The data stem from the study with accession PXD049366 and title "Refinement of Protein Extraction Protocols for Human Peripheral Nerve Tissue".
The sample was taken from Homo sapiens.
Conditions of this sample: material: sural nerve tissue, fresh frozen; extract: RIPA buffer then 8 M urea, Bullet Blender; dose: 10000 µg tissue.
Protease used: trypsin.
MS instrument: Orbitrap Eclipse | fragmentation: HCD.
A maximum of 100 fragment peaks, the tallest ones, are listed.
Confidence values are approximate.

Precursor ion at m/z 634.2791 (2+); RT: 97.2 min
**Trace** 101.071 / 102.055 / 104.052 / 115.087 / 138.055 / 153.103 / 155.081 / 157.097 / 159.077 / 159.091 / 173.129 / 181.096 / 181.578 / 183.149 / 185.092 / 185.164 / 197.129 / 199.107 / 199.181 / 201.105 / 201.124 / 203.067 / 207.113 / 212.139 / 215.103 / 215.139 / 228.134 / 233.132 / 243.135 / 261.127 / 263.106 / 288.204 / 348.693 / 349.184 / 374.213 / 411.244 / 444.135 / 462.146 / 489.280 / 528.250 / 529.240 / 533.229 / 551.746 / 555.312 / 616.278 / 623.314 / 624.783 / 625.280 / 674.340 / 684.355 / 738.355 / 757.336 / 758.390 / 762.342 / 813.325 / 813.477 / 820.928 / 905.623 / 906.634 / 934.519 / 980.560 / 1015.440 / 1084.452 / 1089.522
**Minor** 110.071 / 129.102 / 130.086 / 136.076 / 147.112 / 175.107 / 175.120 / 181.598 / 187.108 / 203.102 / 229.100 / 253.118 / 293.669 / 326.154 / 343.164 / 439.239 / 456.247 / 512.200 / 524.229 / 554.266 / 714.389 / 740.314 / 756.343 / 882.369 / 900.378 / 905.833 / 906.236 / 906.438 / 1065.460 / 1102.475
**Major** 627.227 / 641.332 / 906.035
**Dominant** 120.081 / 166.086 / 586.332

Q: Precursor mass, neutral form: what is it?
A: Applying (m/z − 1.00728) × 2 yields 1266.544 Da.

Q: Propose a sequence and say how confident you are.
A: TTPPMLDSDGSF [0.99]

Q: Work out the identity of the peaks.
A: 166.086 [y1]; 253.118 [y2]; 512.200 [y5]; 627.227 [y6]; 740.314 [y7]; 1065.460 [y10]; 203.102 [b2]; 528.250 [b5]; 641.332 [b6]; 1015.440 [b10]; 1102.475 [b11]; 185.092 [b2-18]; 738.355 [b7-18]; 1084.452 [b11-18]; 175.107 [a2]; 625.280 [prec-18^2]; 326.154 [internal PPM]; 439.239 [internal PPML]; 554.266 [internal PPMLD]; 104.052 [immonium M]; 120.081 [immonium F]

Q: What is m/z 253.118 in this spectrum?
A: At m/z 253.118 the ion is y2, which denotes the last 2 residues (SF), charge 1+.

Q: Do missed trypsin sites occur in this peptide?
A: No site was missed.

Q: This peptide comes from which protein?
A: Immunoglobulin heavy constant gamma 2 (IGHG2, P01859), residues 272 to 283; number of other genes with the same peptide: 1.

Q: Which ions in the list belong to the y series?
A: y1, y2, y5, y6, y7 and y10.